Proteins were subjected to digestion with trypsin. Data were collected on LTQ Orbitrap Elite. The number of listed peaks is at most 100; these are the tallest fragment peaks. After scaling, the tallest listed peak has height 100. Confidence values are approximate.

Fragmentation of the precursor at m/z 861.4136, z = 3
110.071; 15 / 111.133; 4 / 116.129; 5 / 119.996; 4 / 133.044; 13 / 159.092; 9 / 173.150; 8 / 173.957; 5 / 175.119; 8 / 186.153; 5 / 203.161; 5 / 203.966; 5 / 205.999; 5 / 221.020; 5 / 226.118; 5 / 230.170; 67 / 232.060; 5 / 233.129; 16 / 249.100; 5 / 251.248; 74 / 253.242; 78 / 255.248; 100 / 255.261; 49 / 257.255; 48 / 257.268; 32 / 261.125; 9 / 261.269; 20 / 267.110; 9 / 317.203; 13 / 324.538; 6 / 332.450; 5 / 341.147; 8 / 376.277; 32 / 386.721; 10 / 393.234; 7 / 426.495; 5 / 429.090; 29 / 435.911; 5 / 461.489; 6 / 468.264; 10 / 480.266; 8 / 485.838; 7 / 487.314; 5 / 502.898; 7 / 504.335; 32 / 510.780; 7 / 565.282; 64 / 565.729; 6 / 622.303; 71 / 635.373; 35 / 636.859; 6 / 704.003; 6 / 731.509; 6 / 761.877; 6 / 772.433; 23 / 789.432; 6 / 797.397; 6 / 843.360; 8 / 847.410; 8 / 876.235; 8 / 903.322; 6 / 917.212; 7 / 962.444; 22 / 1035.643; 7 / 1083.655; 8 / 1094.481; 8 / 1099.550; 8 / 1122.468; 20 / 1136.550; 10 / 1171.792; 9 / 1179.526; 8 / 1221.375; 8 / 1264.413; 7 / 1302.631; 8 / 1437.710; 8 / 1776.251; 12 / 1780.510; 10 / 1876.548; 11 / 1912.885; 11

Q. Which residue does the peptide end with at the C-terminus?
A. Lysine [K].

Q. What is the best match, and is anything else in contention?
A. {"[TMT6plex]-YGN[Deamidated]GPQDC[Carbamidomethyl]PYLWEHMQK[TMT6plex]": "98%"}

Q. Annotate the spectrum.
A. 110.071: imm H | 133.044: imm C(cam) | 159.092: imm W | 230.170: tag ion | 341.147: PQD internal | 376.277: y1 | 386.721: y4(2+) | 393.234: b1 | 487.314: y2-NH3 | 504.335: y2 | 565.282: b3 | 622.303: b4 | 635.373: y3 | 772.433: y4 | 847.410: b6 | 962.444: b7 | 1094.481: a8 | 1122.468: b8

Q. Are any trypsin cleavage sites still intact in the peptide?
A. None present.